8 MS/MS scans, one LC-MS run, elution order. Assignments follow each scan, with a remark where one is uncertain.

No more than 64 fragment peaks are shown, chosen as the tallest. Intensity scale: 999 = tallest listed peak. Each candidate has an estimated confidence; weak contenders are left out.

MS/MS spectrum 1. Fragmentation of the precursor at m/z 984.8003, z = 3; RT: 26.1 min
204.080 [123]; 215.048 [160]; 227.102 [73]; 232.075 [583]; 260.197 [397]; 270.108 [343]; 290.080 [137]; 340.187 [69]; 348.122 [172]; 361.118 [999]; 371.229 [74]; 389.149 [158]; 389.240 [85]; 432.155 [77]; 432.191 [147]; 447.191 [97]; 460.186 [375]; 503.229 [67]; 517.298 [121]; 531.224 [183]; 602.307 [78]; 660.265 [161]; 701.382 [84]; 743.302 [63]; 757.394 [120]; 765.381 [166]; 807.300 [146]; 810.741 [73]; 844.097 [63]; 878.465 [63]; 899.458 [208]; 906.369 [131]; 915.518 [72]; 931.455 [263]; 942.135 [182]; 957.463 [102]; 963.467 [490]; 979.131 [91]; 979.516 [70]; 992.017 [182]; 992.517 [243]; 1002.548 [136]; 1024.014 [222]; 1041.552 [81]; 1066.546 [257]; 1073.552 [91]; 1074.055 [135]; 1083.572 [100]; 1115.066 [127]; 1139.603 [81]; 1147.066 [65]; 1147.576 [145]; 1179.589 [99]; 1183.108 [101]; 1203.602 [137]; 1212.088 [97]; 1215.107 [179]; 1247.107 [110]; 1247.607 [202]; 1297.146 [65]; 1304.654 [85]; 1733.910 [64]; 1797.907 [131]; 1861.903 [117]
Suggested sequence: AC[+57.0215]EVAEM[+15.9949]VGKPEIAM[+31.9898]THSTITMGAELK, long shot; or AC[+57.0215]EVAEM[+15.9949]VGKPEIAMTHSTITM[+31.9898]GAELK, long shot
Localization is not certain.
Peak labels for the leading candidate: 204.080 -> a2; 227.102 -> int(PE); 232.075 -> b2; 260.197 -> y2; 290.080 -> int(C[+57.0215]E); 340.187 -> int(PEI); 348.122 -> int(AEM[+15.9949]); 361.118 -> b3; 371.229 -> y3-H2O; 389.149 -> int(C[+57.0215]EV); 389.240 -> y3; 432.191 -> a4; 447.191 -> int(VAEM[+15.9949]); 460.186 -> b4; 503.229 -> a5; 517.298 -> y5; 531.224 -> b5; 660.265 -> b6; 743.302 -> b7-CH4SO; 807.300 -> b7; 906.369 -> b8; 931.455 -> y17^2; 963.467 -> parent-CH4SO^3; 979.131 -> parent-NH3^3; 1024.014 -> y19^2; 1073.552 -> y20^2; 1074.055 -> y20^2 iso1; 1115.066 -> y21-CH4SO^2; 1147.066 -> y21^2; 1147.576 -> y21^2 iso1; 1215.107 -> y23-CH4SO^2; 1247.107 -> y23^2; 1247.607 -> y23^2 iso1; 1861.903 -> y17

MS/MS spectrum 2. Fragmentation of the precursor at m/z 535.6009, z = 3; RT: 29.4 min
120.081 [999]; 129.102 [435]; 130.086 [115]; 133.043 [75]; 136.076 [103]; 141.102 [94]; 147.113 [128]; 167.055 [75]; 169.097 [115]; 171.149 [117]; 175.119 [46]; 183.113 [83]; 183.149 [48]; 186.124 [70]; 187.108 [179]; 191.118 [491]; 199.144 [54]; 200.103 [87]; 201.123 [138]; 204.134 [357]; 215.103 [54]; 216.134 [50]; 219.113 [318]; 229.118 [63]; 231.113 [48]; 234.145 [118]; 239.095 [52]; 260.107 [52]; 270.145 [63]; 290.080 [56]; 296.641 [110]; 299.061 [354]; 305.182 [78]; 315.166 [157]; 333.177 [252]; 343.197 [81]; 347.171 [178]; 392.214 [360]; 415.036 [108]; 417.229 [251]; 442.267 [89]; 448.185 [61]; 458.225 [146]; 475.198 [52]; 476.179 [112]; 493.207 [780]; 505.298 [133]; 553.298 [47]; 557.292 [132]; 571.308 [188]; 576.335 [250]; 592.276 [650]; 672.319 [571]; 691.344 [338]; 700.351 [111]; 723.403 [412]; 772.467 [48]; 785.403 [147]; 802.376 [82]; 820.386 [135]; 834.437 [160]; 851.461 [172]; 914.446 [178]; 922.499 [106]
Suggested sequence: DVKVDDIEVVC[+57.0215]E[+57.0215]K, toss-up; or DVKVDDIEVVC[+57.0215]EK[+57.0215], long shot
Localization is not certain.
Peak labels for the leading candidate: 129.102 -> y1-H2O; 130.086 -> y1-NH3; 133.043 -> imm(C(cam)); 147.113 -> y1; 187.108 -> a2; 215.103 -> b2; 270.145 -> b5-H2O^2; 296.641 -> y4^2; 315.166 -> y2-H2O; 333.177 -> y2; 343.197 -> b3; 442.267 -> b4; 458.225 -> int(KVDD); 475.198 -> y3-H2O; 476.179 -> y3-NH3; 493.207 -> y3; 557.292 -> b5; 592.276 -> y4; 672.319 -> b6; 691.344 -> y5; 785.403 -> b7; 802.376 -> y6-H2O; 820.386 -> y6; 914.446 -> b8

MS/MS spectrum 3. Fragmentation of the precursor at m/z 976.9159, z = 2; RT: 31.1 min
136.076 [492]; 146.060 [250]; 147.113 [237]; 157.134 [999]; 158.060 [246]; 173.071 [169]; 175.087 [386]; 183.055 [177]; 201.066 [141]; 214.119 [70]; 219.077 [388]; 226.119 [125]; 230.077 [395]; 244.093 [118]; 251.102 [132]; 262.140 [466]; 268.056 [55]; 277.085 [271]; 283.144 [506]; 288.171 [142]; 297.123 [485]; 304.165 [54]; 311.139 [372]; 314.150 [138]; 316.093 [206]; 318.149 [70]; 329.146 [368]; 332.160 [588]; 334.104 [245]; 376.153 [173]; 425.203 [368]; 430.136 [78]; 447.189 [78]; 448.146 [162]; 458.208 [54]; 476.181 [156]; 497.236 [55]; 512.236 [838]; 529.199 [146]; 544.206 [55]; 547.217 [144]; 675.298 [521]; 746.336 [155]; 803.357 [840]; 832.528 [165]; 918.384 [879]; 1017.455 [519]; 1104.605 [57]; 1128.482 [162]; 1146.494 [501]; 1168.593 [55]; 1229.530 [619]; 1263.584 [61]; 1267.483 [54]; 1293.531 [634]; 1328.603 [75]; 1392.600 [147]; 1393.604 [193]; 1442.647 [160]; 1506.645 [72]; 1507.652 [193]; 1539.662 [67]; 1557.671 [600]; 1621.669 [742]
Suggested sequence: IW[+31.9898]DNVM[+15.9949]EVDGAYSYDK, very likely
PTMs: dioxidation on W2 and oxidation on M6
Theoretical neutral mass: 1951.8146 Da
Peak labels: 136.076 -> imm(Y); 147.113 -> y1; 214.119 -> int(NV); 230.077 -> int(DN); 244.093 -> int(DGA); 251.102 -> int(YS); 262.140 -> y2; 277.085 -> int(M[+15.9949]E); 304.165 -> a2; 314.150 -> b2-H2O; 329.146 -> int(DNV); 332.160 -> b2; 334.104 -> int(W[+31.9898]D); 376.153 -> int(VM[+15.9949]E); 425.203 -> y3; 447.189 -> b3; 448.146 -> int(W[+31.9898]DN); 476.181 -> int(DNVM[+15.9949]); 512.236 -> y4; 544.206 -> b4-NH3; 547.217 -> int(W[+31.9898]DNV); 675.298 -> y5; 746.336 -> y6; 803.357 -> y7; 918.384 -> y8; 1017.455 -> y9; 1128.482 -> y10-H2O; 1146.494 -> y10; 1229.530 -> y11-CH4SO; 1293.531 -> y11; 1328.603 -> y12-CH4SO; 1392.600 -> y12; 1393.604 -> y12 iso1; 1442.647 -> y13-CH4SO; 1506.645 -> y13; 1557.671 -> y14-CH4SO; 1621.669 -> y14

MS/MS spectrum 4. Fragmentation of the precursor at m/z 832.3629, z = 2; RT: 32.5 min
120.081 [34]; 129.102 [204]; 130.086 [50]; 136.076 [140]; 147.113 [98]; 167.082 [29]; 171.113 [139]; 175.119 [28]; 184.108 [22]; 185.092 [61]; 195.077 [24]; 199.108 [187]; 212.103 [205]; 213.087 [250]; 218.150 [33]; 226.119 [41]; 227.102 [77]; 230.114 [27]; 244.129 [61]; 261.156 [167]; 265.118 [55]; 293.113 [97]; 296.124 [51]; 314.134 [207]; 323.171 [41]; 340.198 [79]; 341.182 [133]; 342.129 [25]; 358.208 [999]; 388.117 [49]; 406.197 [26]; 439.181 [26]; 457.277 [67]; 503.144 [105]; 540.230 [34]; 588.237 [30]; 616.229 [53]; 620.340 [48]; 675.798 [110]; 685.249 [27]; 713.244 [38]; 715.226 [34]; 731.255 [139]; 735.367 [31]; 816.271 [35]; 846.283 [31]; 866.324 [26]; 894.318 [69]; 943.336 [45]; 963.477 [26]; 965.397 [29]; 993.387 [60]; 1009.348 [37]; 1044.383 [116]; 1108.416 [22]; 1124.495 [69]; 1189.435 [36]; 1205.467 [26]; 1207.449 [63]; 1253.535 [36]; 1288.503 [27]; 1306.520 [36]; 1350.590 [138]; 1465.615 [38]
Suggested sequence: no reliable match

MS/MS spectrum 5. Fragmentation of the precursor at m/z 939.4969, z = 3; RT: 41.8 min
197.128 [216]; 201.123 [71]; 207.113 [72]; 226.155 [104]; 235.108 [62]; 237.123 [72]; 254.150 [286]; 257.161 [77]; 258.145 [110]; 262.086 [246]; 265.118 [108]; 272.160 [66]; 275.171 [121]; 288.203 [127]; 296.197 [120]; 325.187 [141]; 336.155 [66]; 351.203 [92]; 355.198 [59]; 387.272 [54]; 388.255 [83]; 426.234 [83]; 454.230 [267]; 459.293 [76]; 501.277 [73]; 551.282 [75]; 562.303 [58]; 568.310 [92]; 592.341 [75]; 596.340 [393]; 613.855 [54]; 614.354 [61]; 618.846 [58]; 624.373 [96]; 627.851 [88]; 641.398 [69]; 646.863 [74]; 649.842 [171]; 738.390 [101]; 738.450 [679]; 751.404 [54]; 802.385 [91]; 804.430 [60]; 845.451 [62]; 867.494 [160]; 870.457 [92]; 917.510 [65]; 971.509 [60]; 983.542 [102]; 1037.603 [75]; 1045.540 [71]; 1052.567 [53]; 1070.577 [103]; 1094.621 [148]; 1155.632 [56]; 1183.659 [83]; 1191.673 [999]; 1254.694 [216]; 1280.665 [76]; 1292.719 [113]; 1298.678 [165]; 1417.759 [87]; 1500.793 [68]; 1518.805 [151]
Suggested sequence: VPVSTKEELSLAYTPGVAEP[+15.9949]C[+57.0215]LAIQK, likely
Peak labels: 197.128 -> b2; 254.150 -> int(PGV); 257.161 -> y2-H2O; 258.145 -> y2-NH3; 272.160 -> int(SLA); 275.171 -> y2; 296.197 -> b3; 325.187 -> int(PGVA); 336.155 -> int(AYT); 355.198 -> int(TPGV); 388.255 -> y3; 454.230 -> int(PGVAE); 459.293 -> y4; 618.846 -> b12-H2O^2; 627.851 -> b12^2; 649.842 -> y12^2; 845.451 -> y7; 870.457 -> b8; 983.542 -> b9; 1045.540 -> y9; 1052.567 -> b10-H2O; 1070.577 -> b10; 1183.659 -> b11; 1254.694 -> b12; 1280.665 -> y12-H2O; 1298.678 -> y12; 1417.759 -> b13; 1500.793 -> b14-H2O; 1518.805 -> b14

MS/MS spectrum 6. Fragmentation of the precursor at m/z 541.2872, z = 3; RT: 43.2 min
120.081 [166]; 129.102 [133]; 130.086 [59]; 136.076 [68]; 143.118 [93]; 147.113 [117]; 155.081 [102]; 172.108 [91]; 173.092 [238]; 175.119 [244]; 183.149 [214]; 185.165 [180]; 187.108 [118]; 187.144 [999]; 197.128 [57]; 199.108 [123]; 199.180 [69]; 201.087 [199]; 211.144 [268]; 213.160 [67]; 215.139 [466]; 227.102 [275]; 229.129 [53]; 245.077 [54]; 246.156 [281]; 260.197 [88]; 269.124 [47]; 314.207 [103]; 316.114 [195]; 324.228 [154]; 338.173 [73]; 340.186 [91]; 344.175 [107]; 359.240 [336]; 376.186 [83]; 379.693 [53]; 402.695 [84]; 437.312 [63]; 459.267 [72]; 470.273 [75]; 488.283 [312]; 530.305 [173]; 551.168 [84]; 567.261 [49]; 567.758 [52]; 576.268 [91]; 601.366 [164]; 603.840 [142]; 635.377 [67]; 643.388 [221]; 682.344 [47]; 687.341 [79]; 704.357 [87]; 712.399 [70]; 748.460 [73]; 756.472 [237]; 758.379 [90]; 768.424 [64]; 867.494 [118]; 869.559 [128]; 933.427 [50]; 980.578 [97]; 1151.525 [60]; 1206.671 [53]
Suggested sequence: AEDVPEIVEEHLLK selected as M+1, near certain
PTMs: none
Theoretical neutral mass: 1619.8407 Da
Peak labels: 129.102 -> y1-H2O; 130.086 -> y1-NH3; 147.113 -> y1; 173.092 -> a2; 187.144 -> y3^2; 201.087 -> b2; 260.197 -> y2; 316.114 -> b3; 340.186 -> int(PEI); 603.840 -> y10^2; 768.424 -> y6; 867.494 -> y7; 980.578 -> y8; 1206.671 -> y10

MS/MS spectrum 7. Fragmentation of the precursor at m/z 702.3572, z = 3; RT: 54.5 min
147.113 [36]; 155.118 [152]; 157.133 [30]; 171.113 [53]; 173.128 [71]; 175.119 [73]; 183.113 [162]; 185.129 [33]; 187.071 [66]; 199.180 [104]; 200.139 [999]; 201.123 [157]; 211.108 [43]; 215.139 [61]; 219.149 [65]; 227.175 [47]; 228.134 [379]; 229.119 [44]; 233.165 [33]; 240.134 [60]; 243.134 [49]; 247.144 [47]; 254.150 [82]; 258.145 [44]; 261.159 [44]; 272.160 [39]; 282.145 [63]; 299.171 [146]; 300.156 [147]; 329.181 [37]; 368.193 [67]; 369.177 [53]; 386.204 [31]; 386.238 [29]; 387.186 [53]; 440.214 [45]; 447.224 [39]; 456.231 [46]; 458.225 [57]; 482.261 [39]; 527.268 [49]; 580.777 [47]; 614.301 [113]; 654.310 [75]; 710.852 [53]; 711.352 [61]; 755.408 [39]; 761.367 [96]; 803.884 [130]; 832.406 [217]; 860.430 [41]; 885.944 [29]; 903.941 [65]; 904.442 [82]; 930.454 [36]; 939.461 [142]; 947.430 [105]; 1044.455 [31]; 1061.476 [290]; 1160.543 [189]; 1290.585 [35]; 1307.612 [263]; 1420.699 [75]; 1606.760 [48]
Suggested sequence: NIASLGEIFVNDAFSASH[+57.0215]R, likely
Peak labels: 157.133 -> int(IA-CO); 171.113 -> int(LG); 173.128 -> int(SL-CO); 175.119 -> y1; 183.113 -> int(SL-H2O); 185.129 -> int(IA); 187.071 -> int(GE); 200.139 -> a2; 201.123 -> int(SL); 211.108 -> b2-NH3; 215.139 -> int(EI-CO); 219.149 -> int(FV-CO); 228.134 -> b2; 233.165 -> int(IF-CO); 240.134 -> int(SLG-H2O); 243.134 -> int(EI); 247.144 -> int(FV); 254.150 -> int(IAS-H2O); 258.145 -> int(SLG); 261.159 -> int(IF); 272.160 -> int(IAS); 282.145 -> b3-NH3; 299.171 -> b3; 300.156 -> int(LGE); 329.181 -> int(ASLG); 368.193 -> b4-H2O; 369.177 -> b4-NH3; 386.204 -> b4; 387.186 -> int(SLGE); 447.224 -> int(GEIF); 456.231 -> y3; 482.261 -> b5-NH3; 527.268 -> y4; 580.777 -> y10^2; 614.301 -> y5; 654.310 -> y11^2; 710.852 -> y12^2; 711.352 -> y12^2 iso1; 761.367 -> y6; 803.884 -> y14^2; 832.406 -> y7; 860.430 -> y15^2; 903.941 -> y16^2; 904.442 -> y16^2 iso1; 930.454 -> y17-H2O^2; 939.461 -> y17^2; 947.430 -> y8; 1044.455 -> y9-NH3; 1061.476 -> y9; 1160.543 -> y10; 1290.585 -> y11-NH3; 1307.612 -> y11; 1420.699 -> y12; 1606.760 -> y14

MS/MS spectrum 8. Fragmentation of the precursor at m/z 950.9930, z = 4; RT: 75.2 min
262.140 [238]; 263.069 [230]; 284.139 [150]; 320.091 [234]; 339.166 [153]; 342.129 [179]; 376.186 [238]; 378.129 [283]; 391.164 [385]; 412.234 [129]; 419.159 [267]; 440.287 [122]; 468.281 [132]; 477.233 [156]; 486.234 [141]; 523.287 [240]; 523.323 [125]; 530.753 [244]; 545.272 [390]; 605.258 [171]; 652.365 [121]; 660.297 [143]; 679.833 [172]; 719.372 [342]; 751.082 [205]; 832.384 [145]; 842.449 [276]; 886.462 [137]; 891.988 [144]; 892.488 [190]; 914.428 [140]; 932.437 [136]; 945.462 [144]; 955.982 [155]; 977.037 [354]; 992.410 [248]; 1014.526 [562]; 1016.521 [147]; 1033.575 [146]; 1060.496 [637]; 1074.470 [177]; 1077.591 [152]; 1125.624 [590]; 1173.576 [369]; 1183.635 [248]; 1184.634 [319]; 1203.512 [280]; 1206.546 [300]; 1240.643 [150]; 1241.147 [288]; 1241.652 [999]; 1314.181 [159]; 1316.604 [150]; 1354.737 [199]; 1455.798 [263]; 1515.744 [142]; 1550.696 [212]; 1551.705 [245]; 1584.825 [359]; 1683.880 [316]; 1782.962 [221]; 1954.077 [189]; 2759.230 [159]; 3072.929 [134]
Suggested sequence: DLFTKNPDEIFDDPSIGIVVETIGGIGAAYEFTKK selected as M+1, near certain
PTMs: none
Theoretical neutral mass: 3798.9244 Da
Peak labels: 342.129 -> int(PDE); 376.186 -> b3; 378.129 -> int(FDD); 468.281 -> int(PSIGI); 477.233 -> b4; 523.323 -> y4; 530.753 -> b9^2; 652.365 -> y5; 719.372 -> b6; 842.449 -> y16^2; 886.462 -> y7; 891.988 -> y17^2; 892.488 -> y17^2 iso1; 914.428 -> b8-NH3; 977.037 -> y19^2; 1014.526 -> y9; 1033.575 -> y20^2; 1060.496 -> b9; 1125.624 -> y22^2; 1173.576 -> b10; 1184.634 -> y11; 1240.643 -> y24^2; 1241.147 -> y24^2 iso1; 1241.652 -> y12; 1314.181 -> y25^2; 1354.737 -> y13; 1455.798 -> y14; 1550.696 -> b13; 1551.705 -> b13 iso1; 1584.825 -> y15; 1683.880 -> y16; 1782.962 -> y17

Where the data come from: Conditions of this sample: organism: SEM1b microbial consortium (Ruminiclostridium thermocellum, Coprothermobacter proteolyticus, Methanothermobacter thermautotrophicus and others); material: cells from culture; medium: spruce cellulose medium; time: 23 h. Digestion was done with trypsin. Which instrument and fragmentation? Q Exactive and HCD.